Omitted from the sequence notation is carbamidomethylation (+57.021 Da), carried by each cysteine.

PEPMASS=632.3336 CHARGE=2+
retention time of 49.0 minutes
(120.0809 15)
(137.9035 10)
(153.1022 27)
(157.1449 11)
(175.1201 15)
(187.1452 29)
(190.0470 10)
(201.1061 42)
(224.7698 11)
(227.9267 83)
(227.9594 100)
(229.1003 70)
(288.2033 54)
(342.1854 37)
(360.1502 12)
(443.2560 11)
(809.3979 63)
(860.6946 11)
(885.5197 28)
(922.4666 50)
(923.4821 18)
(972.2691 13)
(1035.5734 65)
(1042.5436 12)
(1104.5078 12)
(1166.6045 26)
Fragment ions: 175.1201 = y1 +R | 288.2033 = y2 +L | 809.3979 = y6 | 922.4666 = y7 +L | 1035.5734 = y8 +I | 1166.6045 = y9 +M | 229.1003 = b2 +PM | 342.1854 = b3 +I | 201.1061 = a2
ID: PMILGYWDLR
Probability: 0.99
Other contenders: none in contention
Molecular formula: C60H90N14O14S; Precursor error: +3.5 ppm; Share of listed intensity explained: 51%; Taxon: Heterocephalus glaber; Precursor neutral mass: 1262.653 Da; Order not shown by the fragments: G5-D8

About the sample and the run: The study's record names Mus musculus and Heterocephalus glaber. Proteolysis: trypsin. The instrument was Orbitrap Exploris 480, and the fragmentation method was HCD.